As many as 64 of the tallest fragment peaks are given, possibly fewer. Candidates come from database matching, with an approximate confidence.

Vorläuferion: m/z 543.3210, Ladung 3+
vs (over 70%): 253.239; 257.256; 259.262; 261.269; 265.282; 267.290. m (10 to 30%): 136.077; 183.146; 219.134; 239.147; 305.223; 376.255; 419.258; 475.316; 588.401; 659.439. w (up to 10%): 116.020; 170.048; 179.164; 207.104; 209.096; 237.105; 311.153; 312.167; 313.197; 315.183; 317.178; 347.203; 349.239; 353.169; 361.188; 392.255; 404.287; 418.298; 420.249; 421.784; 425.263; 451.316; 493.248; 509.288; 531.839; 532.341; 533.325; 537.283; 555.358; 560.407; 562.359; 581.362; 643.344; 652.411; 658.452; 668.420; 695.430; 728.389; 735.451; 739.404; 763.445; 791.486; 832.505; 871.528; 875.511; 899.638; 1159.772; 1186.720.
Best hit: [TMTpro]-AVLAMVC[Carbamidomethyl]QK[TMTpro]
Match confidence: 0.65
Other contenders: something unlisted (0.35)
Measured neutral mass: 1626.941 Da
Fragment annotation:
b1	376.255
y1	451.316
b2	475.316
a3	560.407
b3	588.401
b4	659.439
y3	739.404
b6-H2O	871.528

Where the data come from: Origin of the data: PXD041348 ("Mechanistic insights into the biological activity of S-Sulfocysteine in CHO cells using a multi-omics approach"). The sample analysed here came from Cricetulus griseus. Experimental condition: run type: fraction series; strain: CHO-K1 GS; material: cells; extract: tryptic peptides, high pH reversed-phase fraction; fraction: fraction 4. The digesting enzyme was trypsin. The mass spectrometer used for acquisition was timsTOF Pro.